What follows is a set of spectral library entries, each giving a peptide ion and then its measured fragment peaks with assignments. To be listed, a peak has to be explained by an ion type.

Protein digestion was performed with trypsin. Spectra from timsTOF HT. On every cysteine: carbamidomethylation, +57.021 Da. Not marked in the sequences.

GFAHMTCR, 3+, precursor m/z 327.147
{567.238, 1000} = y4 | {436.198, 334} = y3 | {775.341, 143} = y6 | {352.656, 140} = y5²⁺ | {549.230, 113} = y4-H2O | {704.294, 98} = y5 | {419.172, 75} = y3-NH3 | {757.338, 48} = y6-H2O |
{441.193, 46} = internal-AHMT | {335.146, 31} = y2
ID confidence: confident, 99%

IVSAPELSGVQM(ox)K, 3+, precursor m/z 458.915
{665.327, 1000} = y6 | {601.330, 687} = y6-CH4SO | {578.300, 612} = y5 | {1004.506, 476} = y9 | {514.300, 388} = y5-CH4SO | {597.323, 324} = b6 | {778.413, 248} = y7 | {404.196, 227} = y3-H2O |
{353.217, 211} = b4-H2O | {405.178, 202} = y3-NH3 | {986.501, 194} = y9-H2O | {714.418, 187} = y7-CH4SO | {422.205, 151} = y3 | {371.230, 144} = b4 | {385.171, 120} = internal-SAPE | {907.448, 110} = y8 |
{521.273, 108} = y4 | {282.182, 108} = b3-H2O | {294.149, 107} = y2 | {484.241, 98} = internal-PELSG | {358.209, 93} = y3-CH4SO | {300.193, 87} = b3 | {569.331, 74} = a6 | {889.445, 69} = y8-H2O |
{843.456, 63} = y8-CH4SO | {760.405, 62} = y7-H2O | {298.141, 58} = internal-APE | {468.287, 56} = b5 | {457.279, 51} = y4-CH4SO | {940.504, 45} = y9-CH4SO | {285.156, 42} = internal-GVQ | {647.325, 36} = y6-H2O |
{244.129, 31} = internal-SGV | {411.226, 31} = internal-APEL
ID confidence: confident, 99%

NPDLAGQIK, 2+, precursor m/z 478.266
{841.481, 1000} = y8 | {516.315, 911} = y5 | {629.400, 779} = y6 | {445.276, 703} = y4 | {744.421, 422} = y7 | {370.205, 84} = internal-LAGQ | {412.239, 64} = y8-H2O²⁺ | {257.125, 63} = internal-AGQ |
{260.196, 60} = y2
ID confidence: confident, 99%